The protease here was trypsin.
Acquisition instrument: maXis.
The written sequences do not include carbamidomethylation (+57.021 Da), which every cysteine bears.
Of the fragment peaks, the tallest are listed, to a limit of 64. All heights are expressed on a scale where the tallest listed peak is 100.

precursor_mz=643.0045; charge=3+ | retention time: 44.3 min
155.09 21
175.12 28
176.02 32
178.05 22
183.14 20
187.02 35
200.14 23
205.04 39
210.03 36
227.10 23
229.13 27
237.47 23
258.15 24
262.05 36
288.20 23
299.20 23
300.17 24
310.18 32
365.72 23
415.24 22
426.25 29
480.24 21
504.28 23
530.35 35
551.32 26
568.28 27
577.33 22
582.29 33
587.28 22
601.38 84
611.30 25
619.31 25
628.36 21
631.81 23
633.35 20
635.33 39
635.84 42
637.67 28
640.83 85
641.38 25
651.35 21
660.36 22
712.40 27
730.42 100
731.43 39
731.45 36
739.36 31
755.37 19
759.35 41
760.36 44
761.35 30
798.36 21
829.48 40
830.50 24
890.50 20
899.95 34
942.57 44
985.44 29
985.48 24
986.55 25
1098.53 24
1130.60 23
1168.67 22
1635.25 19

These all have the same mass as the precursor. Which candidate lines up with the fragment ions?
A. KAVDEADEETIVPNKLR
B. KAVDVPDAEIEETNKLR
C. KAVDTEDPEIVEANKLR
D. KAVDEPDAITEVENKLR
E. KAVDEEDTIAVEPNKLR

Selected: C, KAVDTEDPEIVEANKLR. Matched b and y ions: 5 for A, 5 for B, 16 for C, 6 for D and 6 for E.

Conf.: confident
Ions assigned: 730.42 y6 | 601.38 y5 | 942.57 y8 | 759.35 b7 | 829.48 y7 | 899.95 y16++ | 985.44 b9 | 175.12 y1 | 712.40 y6-H2O | 258.15 b5++ | 1098.53 b10 | 200.14 b2 | 288.20 y2 | 299.20 b3 | 365.72 y6++ | 415.24 y7++ | 1168.67 y10 | 633.35 y11-H2O++